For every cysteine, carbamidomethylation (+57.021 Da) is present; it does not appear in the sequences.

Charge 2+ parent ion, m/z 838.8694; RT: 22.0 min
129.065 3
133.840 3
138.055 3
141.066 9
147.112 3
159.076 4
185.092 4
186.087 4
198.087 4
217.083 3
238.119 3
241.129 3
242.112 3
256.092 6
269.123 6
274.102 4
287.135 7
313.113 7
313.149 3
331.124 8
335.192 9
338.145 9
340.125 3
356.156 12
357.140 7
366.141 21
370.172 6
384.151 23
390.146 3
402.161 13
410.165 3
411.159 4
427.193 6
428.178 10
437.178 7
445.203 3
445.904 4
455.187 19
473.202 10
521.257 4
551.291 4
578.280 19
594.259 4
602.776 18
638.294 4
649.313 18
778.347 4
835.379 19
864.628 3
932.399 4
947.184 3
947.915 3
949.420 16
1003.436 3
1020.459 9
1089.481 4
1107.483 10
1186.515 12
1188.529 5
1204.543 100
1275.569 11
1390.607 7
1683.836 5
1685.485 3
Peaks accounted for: 147.112 = y1; 335.192 = y3; 521.257 = y5; 578.280 = y6; 649.313 = y7; 835.379 = y9; 949.420 = y10; 1020.459 = y11; 1107.483 = y12; 1204.543 = y13; 602.776 = y13^2; 1275.569 = y14; 638.294 = y14^2; 1390.607 = y15; 129.065 = b2; 186.087 = b3; 287.135 = b4; 402.161 = b5; 473.202 = b6; 932.399 = y10-NH3; 1003.436 = y11-NH3; 1089.481 = y12-H2O; 594.259 = y13-NH3^2; 269.123 = b4-H2O; 384.151 = b5-H2O; 455.187 = b6-H2O; 445.203 = a6; 141.066 = GT-H2O internal; 159.076 = GT internal; 185.092 = PS internal; 217.083 = TD internal; 256.092 = GTD-H2O internal; 274.102 = GTD internal; 331.124 = GGTD internal; 370.172 = PSAN internal; 427.193 = PSANG internal
Sequence: AGGTDAPSANGEAGGESTK
How sure: 99%
Elemental formula: C65H105N21O31; Monoisotopic mass: 1675.7285 Da; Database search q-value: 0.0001; From protein: DnaJ homolog subfamily B member 12 (DNAJB12, Q9NXW2); Protein positions: 74-92; Organism: Homo sapiens; Order taken from the database: A1-G2, G11-E12, G15-E16, S17-T18

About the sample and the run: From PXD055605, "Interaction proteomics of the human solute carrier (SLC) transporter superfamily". The specimen is from Homo sapiens. The sample: strain: HEK 293 Jump In T-REx; material: cells; genotype: overexpression of strep-HA-tagged SLC15A3; treatment: doxycycline induction; dose: 1 µg/mL doxycycline; time: 24 h induction; medium: high-glucose DMEM with 10% FBS; extract: StrepTactin affinity purification. The proteins were cleaved with trypsin. The mass spectrometer used was Q Exactive, with HCD as the fragmentation method.